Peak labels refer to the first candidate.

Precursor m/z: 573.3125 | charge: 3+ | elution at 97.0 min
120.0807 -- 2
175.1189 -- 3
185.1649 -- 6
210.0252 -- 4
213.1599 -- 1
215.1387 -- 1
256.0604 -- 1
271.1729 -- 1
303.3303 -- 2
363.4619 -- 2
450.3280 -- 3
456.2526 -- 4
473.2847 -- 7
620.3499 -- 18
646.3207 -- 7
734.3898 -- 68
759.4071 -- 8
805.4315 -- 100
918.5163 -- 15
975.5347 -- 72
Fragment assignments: 120.08 is immonium F; 175.12 is y1; 185.16 is a2; 213.16 is b2; 271.17 is y2-NH3; 456.25 is y4-NH3; 473.28 is y4; 620.35 is y5; 734.39 is y6; 805.43 is y7; 918.52 is y8; 975.53 is y9
ID: LVDGSSALGLANFNAIR (prob. 0.99)
Modifications: none | Monoisotopic mass: 1716.9159 Da | Bonds covered: 8 of 16 | Protein match: Collagen alpha-3(VI) chain (COL6A3, P12111) | Position in protein: 449-465 | Taxon: Homo sapiens | Neutral mass: 1716.916 Da

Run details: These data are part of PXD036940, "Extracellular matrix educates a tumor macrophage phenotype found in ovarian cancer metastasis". This sample is of Homo sapiens origin. Sample details: clinical group: ovarian cancer metastasis; extract: ECM enrichment, urea solubilization, trypsin digest. Protein cleavage by trypsin. Acquisition instrument: Q Exactive.